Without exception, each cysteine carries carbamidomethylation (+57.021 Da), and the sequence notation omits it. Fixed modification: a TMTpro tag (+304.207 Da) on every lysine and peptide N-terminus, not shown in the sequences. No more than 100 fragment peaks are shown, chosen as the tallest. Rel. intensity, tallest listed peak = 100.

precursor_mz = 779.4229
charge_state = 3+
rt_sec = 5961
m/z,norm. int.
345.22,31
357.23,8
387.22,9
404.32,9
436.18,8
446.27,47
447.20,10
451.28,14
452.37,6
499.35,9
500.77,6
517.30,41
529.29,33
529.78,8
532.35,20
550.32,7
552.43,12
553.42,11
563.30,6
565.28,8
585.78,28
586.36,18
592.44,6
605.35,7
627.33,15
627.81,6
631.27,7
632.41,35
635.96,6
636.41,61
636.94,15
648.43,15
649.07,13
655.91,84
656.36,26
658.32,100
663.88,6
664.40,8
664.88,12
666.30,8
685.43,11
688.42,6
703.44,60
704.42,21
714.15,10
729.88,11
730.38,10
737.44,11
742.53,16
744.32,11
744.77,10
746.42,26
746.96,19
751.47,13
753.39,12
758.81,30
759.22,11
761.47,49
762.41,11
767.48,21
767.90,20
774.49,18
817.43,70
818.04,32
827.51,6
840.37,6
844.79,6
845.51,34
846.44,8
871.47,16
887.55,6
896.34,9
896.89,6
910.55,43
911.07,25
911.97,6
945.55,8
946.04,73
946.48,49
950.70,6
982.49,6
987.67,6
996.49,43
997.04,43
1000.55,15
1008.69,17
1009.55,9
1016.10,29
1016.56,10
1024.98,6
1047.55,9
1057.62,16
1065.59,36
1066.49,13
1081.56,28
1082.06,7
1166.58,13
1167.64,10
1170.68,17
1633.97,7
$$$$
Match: VQPLEEGLTGYAAWATGLR, 0.99
Mods: only the fixed ones
Monoisotopic mass: 2335.2497 Da
Precursor mass error: -1.2 ppm
Intensity explained: 55%
Bond coverage: 17 of 18
Protein: Adenosine 5'-phosphosulfate reductase (cysH, A0A291QIT5)
Location: 131-149
Protein's organism: Streptomyces formicae
Precursor neutral mass: 2335.247 Da
Peak labels: 655.91 = b10-H2O++, 946.04 = b15++, 817.43 = b13++, 636.41 = b9++, 703.44 = y6, 446.27 = y4, 996.49 = b16++, 910.55 = b14++, 517.30 = y5, 1065.59 = y10, 845.51 = y8, 529.29 = b7++, 345.22 = y3, 1016.10 = b17-H2O++, 1081.56 = b18++, 746.42 = b11++, 704.42 = y6 iso1, 532.35 = b2, 774.49 = y7, 1170.68 = b8, 1008.69 = y9, 742.53 = b4, 871.47 = b5, 1057.62 = b7, 627.33 = b9-H2O++, 1000.55 = b6, 1166.58 = y11, 1066.49 = y10 iso1, 664.88 = b10++, 737.44 = b11-H2O++, 685.43 = y6-H2O, 1167.64 = y11 iso1, 447.20 = y4 iso1, 1047.55 = y10-H2O, 499.35 = y5-H2O, 1009.55 = y9 iso1, 404.32 = b1, 846.44 = y8 iso1, 1633.97 = b13, 982.49 = b6-H2O, 1024.98 = b17++, 500.77 = b6++, 827.51 = y8-H2O, 987.67 = b16-H2O++

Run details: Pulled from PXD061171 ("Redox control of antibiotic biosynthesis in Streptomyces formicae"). Source organism: Streptomyces formicae. Sample details: material: whole-cell biomass; medium: SFM agar; time: 5 days growth. Digestion of the proteins employed trypsin. Setup: Orbitrap Eclipse, CID. The fragment scans are low resolution (about ±0.5 m/z).